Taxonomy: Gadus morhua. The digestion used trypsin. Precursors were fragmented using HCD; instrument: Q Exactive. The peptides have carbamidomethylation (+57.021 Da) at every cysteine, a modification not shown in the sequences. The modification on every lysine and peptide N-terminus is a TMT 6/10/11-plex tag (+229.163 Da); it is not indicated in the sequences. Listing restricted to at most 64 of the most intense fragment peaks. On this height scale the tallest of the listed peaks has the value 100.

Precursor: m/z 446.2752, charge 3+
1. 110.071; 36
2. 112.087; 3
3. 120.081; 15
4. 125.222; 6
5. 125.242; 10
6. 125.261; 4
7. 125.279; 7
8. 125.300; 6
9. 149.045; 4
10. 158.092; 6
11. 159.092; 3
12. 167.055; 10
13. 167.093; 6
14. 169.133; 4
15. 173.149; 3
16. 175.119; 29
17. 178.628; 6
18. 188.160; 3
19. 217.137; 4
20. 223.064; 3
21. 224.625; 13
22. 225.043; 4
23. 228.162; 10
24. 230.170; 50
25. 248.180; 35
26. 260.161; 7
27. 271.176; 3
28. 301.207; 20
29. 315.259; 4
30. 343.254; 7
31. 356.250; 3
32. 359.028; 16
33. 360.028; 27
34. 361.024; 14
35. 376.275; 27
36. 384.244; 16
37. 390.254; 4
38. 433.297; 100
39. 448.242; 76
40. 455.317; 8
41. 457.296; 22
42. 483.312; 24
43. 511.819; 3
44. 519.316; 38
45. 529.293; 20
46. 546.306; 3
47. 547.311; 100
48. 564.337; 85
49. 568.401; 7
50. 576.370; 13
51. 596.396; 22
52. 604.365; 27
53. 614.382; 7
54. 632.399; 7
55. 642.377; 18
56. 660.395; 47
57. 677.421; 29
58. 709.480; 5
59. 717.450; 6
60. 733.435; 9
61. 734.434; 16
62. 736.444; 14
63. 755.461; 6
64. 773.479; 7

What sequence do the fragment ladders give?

Precursor m/z 446.2752, charge 3+, neutral mass 1335.804 Da.

Reading from the C-terminal end, the y series starts at water plus a proton (19.018):
y1 376.275: +357.257 = K(+229.16)
y2 433.297: +57.022 = G
y3 564.337: +131.040 = M
y4 677.421: +113.084 = L/I
Delta mass, final y ion to intact peptide (MH+): 659.39 = a gap, not read here

For the b series, read from the N-terminus and start from a proton (1.007):
b1 301.207: +300.200 = A with the terminal +229.16
b2 448.242: +147.035 = M(+15.99)
b3 547.311: +99.069 = V
b4 660.395: +113.084 = L/I
b5 773.479: +113.084 = L/I
Remaining mass between the last b ion and MH+ - H2O: 545.32 = a gap, not read here

This spectrum was matched to AM[Oxidation]VLIMGK, which has a computed mass of 1335.802 Da. Telling L from I takes more than these masses.

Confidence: high, 99%
Fragment assignments:
y1 376.28
y2 433.30
y3 564.34
y4 677.42
b1 301.21
b2 448.24
b3 547.31
b4 660.40
b5 773.48
b2-CH4SO 384.24
b3-CH4SO 483.31
b4-CH4SO 596.40
b5-CH4SO 709.48
b5-H2O 755.46
a3 519.32
a4 632.40
cleaved tag 230.17